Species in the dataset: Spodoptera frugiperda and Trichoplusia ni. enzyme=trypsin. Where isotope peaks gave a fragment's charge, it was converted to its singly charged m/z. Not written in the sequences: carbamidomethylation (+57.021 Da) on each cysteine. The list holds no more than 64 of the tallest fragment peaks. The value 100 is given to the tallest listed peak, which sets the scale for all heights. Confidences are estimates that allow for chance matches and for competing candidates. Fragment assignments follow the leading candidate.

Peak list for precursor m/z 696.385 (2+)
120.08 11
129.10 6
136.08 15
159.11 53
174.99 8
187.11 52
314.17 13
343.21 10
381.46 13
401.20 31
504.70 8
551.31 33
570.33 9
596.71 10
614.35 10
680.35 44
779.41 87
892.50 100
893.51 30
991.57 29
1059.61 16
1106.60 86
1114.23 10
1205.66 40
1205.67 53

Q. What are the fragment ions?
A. [(343.21, "y(3)+"), (551.31, "y(5)+"), (680.35, "y(6)+"), (779.41, "y(7)+"), (892.50, "y(8)+"), (991.57, "y(9)+"), (1106.60, "y(10)+"), (1205.67, "y(11)+"), (187.11, "b(2)+"), (401.20, "b(4)+"), (159.11, "a(2)+"), (314.17, "int VVD")]

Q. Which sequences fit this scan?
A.
* SVVDVLVEHAAPR (99%)

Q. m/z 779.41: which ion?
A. That's y(7)+ at m/z 779.41, in other words the last 7 residues (VEHAAPR), charge 1+.